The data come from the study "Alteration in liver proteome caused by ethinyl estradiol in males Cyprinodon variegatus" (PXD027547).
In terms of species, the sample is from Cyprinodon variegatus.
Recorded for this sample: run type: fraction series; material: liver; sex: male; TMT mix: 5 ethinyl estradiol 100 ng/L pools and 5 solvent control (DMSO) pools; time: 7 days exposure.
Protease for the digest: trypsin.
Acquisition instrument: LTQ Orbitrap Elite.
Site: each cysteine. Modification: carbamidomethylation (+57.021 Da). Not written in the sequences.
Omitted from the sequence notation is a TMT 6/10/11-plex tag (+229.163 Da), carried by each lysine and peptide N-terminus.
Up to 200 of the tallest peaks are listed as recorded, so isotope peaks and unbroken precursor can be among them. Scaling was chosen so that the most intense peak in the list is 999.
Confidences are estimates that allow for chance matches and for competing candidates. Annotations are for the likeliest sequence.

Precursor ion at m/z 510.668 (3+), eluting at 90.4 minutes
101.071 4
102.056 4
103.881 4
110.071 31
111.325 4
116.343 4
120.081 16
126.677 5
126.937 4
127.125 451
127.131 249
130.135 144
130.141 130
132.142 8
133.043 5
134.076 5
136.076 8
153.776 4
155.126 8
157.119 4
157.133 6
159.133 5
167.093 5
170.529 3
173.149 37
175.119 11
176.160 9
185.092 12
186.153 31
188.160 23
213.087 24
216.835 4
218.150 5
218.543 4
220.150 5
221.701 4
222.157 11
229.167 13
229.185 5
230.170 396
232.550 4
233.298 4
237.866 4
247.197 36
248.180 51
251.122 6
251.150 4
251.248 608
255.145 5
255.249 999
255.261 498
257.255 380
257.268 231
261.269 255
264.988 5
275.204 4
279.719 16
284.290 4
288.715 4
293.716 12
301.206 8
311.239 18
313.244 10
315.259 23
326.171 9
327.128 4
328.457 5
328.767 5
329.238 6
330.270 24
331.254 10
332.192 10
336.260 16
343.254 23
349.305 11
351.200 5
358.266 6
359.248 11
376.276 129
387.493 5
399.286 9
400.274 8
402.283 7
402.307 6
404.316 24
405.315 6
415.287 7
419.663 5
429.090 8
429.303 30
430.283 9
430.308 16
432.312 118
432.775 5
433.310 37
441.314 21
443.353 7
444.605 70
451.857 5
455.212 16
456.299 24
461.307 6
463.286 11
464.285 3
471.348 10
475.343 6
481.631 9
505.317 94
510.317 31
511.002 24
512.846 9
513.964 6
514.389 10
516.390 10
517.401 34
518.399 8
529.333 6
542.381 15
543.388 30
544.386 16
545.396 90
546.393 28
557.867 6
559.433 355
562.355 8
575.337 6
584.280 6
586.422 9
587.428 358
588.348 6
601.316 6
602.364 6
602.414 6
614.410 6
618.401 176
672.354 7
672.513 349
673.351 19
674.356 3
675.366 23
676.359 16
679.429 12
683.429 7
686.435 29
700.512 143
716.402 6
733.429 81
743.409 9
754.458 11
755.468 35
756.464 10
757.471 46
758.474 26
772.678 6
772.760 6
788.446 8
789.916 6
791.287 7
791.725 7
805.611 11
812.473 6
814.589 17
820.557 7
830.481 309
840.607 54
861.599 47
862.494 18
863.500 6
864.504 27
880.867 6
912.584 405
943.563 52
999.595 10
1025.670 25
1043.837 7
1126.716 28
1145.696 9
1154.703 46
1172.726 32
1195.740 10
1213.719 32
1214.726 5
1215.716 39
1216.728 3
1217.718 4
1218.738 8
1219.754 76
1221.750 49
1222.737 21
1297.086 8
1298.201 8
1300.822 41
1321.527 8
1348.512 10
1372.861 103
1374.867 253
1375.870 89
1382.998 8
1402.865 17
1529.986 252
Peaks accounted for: 102.056 -> Imm-E | 127.125 -> reporter ion | 127.131 -> reporter ion | 130.135 -> reporter ion | 130.141 -> reporter ion | 230.170 -> cleaved tag | 326.171 -> IPD internal | 358.266 -> y_1-H2O | 359.248 -> y_1-NH3 | 376.276 -> y_1 | 399.286 -> b_3^2+ | 455.212 -> PDLE internal | 463.286 -> y_6-H2O^2+ | 505.317 -> y_2 | 559.433 -> a_1 | 587.428 -> b_1 | 618.401 -> y_3 | 672.513 -> a_2 | 700.512 -> b_2 | 716.402 -> y_4-NH3 | 733.429 -> y_4 | 812.473 -> y_5-H2O | 830.481 -> y_5 | 912.584 -> b_4 | 943.563 -> y_6 | 1025.670 -> b_5 | 1529.986 -> parent
Sequences that fit:
1. KIPDLEK (secure, 99%)
Monoisotopic mass: 1528.9797 Da | Bond coverage: 6 of 6 | Protein match: 3-hydroxyisobutyryl-CoA hydrolase (A0A3Q2EJ06) | Organism: Cyprinodon variegatus | Precursor neutral mass: 1528.982 Da